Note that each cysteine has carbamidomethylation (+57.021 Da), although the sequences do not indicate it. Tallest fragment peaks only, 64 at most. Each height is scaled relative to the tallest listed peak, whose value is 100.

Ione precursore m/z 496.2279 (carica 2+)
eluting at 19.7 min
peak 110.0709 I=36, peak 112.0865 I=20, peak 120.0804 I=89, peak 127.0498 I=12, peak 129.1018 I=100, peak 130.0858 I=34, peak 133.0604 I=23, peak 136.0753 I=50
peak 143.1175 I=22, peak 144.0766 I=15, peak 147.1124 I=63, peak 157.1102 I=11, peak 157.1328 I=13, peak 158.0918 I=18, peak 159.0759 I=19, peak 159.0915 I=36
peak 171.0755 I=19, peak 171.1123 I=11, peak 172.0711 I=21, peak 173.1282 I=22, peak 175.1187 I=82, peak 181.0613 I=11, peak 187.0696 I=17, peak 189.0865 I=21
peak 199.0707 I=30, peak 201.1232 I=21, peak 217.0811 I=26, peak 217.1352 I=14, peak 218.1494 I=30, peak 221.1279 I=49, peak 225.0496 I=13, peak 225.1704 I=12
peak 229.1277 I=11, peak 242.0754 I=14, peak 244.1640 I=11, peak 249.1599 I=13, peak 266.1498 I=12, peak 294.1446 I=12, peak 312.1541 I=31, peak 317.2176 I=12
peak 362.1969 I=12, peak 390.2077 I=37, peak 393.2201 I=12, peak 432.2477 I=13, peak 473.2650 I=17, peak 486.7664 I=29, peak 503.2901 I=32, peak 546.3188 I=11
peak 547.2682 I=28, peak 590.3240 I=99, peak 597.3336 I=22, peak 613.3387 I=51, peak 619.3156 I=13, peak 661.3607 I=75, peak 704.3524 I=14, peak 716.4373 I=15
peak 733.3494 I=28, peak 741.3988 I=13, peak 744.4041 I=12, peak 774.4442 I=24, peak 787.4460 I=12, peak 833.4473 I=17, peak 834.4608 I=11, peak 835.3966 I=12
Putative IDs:
- NGSWDDVAK | secure, 99%
Modifications: none
Chemical formula: C42H62N12O16
Monoisotopic mass: 990.4407 Da
Error: +0.6 ppm
Explained intensity: 25%
Backbone bonds with an ion: 7 of 8
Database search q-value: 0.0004
Measured neutral mass: 990.441 Da
Order taken from the database: N1-G2
Annotated peaks: {"y1-H2O": 129.1018, "y1": 147.1124, "W immonium": 159.0915, "y1-NH3": 130.0858, "y2": 218.1494, "y5": 547.2682, "y6": 733.3494, "b2": 172.0711, "y2-NH3": 201.1232, "a2": 144.0766, "b3-NH3": 242.0754, "y4": 432.2477, "y3": 317.2176}

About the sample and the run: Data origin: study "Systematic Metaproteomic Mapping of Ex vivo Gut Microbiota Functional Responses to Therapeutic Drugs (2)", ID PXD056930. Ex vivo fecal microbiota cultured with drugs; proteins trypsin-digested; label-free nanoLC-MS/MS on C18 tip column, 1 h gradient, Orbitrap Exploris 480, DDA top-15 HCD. Sample conditions: organism: human gut metagenome; material: feces (ex vivo cultured gut microbiota). The protease used was trypsin. MS/MS on Orbitrap Exploris 480, fragmentation by HCD.